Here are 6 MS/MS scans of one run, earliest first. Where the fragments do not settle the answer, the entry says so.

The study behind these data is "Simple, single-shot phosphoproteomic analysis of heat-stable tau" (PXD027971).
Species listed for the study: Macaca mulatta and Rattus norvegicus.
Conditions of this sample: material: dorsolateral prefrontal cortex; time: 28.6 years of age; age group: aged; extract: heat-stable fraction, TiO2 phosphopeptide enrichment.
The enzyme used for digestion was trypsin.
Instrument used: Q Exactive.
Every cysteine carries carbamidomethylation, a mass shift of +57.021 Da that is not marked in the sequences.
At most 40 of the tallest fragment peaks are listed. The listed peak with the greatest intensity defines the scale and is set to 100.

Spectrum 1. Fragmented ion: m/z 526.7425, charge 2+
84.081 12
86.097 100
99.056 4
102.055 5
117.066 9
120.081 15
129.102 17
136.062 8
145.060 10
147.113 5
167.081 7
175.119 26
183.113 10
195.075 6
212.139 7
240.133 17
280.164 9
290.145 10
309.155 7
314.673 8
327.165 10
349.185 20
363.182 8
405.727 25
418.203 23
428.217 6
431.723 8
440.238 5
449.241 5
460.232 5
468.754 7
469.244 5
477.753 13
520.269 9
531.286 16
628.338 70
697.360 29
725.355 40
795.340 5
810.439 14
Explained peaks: 175.119 (y(1)) | 290.145 (y(2)) | 418.203 (y(3)) | 531.286 (y(4)) | 628.338 (y(5)) | 314.673 (y(5)++) | 795.340 (y(6)) | 145.060 (b(2)) | 697.360 (y(6)-H3PO4) | 349.185 (y(6)-H3PO4++) | 810.439 (y(7)-H3PO4) | 405.727 (y(7)-H3PO4++) | 449.241 (y(8)-H3PO4++) | 240.133 (b(3)-H2O) | 327.165 (b(4)-H3PO4) | 117.066 (a(2)) | 477.753 (p-H3PO4++) | 86.097 (imm L/I)
Proposed peptides: {"GSLS(ph)PLQDR": 0.99}
Molecular formula: C40H70N13O18P; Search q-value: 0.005; Peptide ends: one end was not made by the enzyme

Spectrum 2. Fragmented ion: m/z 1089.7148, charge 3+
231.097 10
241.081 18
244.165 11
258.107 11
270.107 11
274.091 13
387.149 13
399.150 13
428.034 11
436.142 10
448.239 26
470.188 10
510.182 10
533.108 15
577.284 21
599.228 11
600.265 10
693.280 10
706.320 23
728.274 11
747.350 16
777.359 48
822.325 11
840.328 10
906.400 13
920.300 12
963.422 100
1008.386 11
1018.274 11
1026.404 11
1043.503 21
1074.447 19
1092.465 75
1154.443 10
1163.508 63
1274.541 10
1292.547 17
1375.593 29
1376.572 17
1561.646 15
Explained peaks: 448.239 (y(4)) | 577.284 (y(5)) | 706.320 (y(6)) | 777.359 (y(7)) | 906.400 (y(8)) | 963.422 (y(9)) | 1092.465 (y(10)) | 1163.508 (y(11)) | 1292.547 (y(12)) | 1074.447 (y(10)-H2O) | 1274.541 (y(12)-H2O) | 1375.593 (y(13)-H3PO4) | 728.274 (y(13)-H2O++) | 1561.646 (y(15)-H3PO4) | 1018.274 (b(8)-H2O) | 231.097 (ET internal) | 258.107 (EQ internal) | 387.149 (EQE internal)
Proposed peptides: {"EGS(ph)S(ph)EKEEGEQEEGET(ph)EAEGEAEETEAK": 0.60}

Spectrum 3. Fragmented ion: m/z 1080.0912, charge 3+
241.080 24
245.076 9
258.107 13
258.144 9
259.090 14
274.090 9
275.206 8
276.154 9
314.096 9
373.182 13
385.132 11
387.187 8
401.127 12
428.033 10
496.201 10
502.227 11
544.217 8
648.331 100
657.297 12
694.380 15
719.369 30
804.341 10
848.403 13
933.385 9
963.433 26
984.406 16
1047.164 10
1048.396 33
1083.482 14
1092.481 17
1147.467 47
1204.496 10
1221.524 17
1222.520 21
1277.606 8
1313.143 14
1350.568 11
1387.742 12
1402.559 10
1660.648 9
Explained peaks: 276.154 (y(2)) | 648.331 (y(5)) | 719.369 (y(6)) | 848.403 (y(7)) | 963.433 (y(8)) | 1092.481 (y(9)) | 1221.524 (y(10)) | 1350.568 (y(11)) | 804.341 (y(13)++) | 933.385 (y(15)++) | 258.144 (y(2)-H2O) | 387.187 (y(3)-NH3) | 1204.496 (y(10)-NH3) | 544.217 (b(4)-NH3) | 657.297 (b(5)-NH3) | 241.080 (EE-H2O internal) | 245.076 (ED internal) | 258.107 (EQ internal) | 259.090 (EE internal) | 502.227 (PFQE internal) | 1222.520 (y(10) 13C)
Proposed peptides: {"QREM(ox)LMEDVGS(ph)EEEQEEEDEAPFQEK via the M+1 peak": 0.65, "Q(deam)REM(ox)LMEDVGS(ph)EEEQEEEDEAPFQEK": 0.15, "QREM(ox)LMEDVGS(ph)EEEQ(deam)EEEDEAPFQEK": 0.10}
Either deamidation, or the instrument picked a heavier isotope.

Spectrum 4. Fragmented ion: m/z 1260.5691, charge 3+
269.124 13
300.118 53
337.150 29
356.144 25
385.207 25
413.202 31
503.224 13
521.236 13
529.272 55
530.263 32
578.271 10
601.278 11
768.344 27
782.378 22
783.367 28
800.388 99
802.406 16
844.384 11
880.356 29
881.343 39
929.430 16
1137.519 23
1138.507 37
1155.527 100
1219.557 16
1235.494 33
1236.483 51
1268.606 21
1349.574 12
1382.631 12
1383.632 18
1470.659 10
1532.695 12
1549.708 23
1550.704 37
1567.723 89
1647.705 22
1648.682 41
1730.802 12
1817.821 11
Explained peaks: 529.272 (y(4)) | 800.388 (y(7)) | 929.430 (y(8)) | 1155.527 (y(10)) | 578.271 (y(10)++) | 1268.606 (y(11)) | 1383.632 (y(12)) | 1470.659 (y(13)) | 1567.723 (y(14)) | 1730.802 (y(15)) | 1817.821 (y(16)) | 1532.695 (y(28)++) | 782.378 (y(7)-H2O) | 783.367 (y(7)-NH3) | 1137.519 (y(10)-H2O) | 1138.507 (y(10)-NH3) | 1549.708 (y(14)-H2O) | 1550.704 (y(14)-NH3) | 337.150 (b(3)-H2O) | 521.236 (b(5)-H3PO4) | 300.118 (PSD internal) | 356.144 (PEE internal) | 413.202 (PSDL internal)
Proposed peptides: {"EPQPS(ph)PPAQETGYSTLAQSYPSDLPEEPSSPQER": 0.50, "EPQPSPPAQETGYS(ph)TLAQSYPSDLPEEPSSPQER": 0.15, "EPQPSPPAQETGYST(ph)LAQSYPSDLPEEPSSPQER": 0.10, "EPQPSPPAQETGY(ph)STLAQSYPSDLPEEPSSPQER": 0.05}
Positional isomers that this scan does not fully resolve.

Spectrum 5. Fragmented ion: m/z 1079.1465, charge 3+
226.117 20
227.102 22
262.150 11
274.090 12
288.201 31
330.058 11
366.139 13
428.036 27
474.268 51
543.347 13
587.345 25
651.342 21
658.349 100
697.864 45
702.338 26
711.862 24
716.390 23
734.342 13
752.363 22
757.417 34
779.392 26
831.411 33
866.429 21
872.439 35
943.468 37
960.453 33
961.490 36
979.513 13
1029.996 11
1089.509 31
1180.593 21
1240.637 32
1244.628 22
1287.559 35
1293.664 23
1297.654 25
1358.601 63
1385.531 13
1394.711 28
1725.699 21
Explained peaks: 262.150 (y(2)) | 658.349 (y(6)) | 757.417 (y(7)) | 872.439 (y(8)) | 943.468 (y(9)) | 1240.637 (y(12)) | 1297.654 (y(13)) | 1394.711 (y(14)) | 697.864 (y(14)++)
Proposed peptides: {"ENGHVT(ph)ISES(ph)PEELGTPGPSLADVPGLESR via the M+1 peak": 0.25, "ENGHVTIS(ph)ES(ph)PEELGTPGPSLADVPGLESR via the M+1 peak": 0.20, "EN(deam)GHVT(ph)IS(ph)ESPEELGTPGPSLADVPGLESR": 0.20, "ENGHVTISES(ph)PEELGT(ph)PGPSLADVPGLESR via the M+1 peak": 0.10}
Another precursor seems to contribute: IAESHLQSISNLNENQAS(ph)EEEDELGELR [z=3] - 288.201 (y(2)) | 587.345 (y(5)) | 651.342 (b(6)) | 716.390 (y(6)) | 779.392 (b(7)) | 831.411 (y(7)) | 866.429 (b(8)) | 960.453 (y(8)) | 979.513 (b(9)) | 1293.664 (b(12)) | 1385.531 (y(11))

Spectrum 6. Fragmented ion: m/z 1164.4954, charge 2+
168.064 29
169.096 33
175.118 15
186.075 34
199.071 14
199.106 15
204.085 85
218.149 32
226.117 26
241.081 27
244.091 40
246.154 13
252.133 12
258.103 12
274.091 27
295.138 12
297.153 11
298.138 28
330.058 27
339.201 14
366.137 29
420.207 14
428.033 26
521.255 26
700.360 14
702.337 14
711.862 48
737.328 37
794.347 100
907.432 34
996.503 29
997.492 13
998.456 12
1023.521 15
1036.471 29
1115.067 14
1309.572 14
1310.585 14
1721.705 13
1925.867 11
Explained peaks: 218.149 (y(2)) | 420.207 (y(4)) | 521.255 (y(5)) | 737.328 (y(7)) | 794.347 (y(8)) | 907.432 (y(9)) | 1036.471 (y(10)) | 1309.572 (y(13)) | 298.138 (PAE internal) | 339.201 (PLQ internal) | 1310.585 (y(13) 13C)
Proposed peptides: {"S(ph)PLQTPAEDGSEELGSETSDAK": 0.55, "SPLQT(ph)PAEDGSEELGSETSDAK": 0.35}
Positional isomers that this scan does not fully resolve.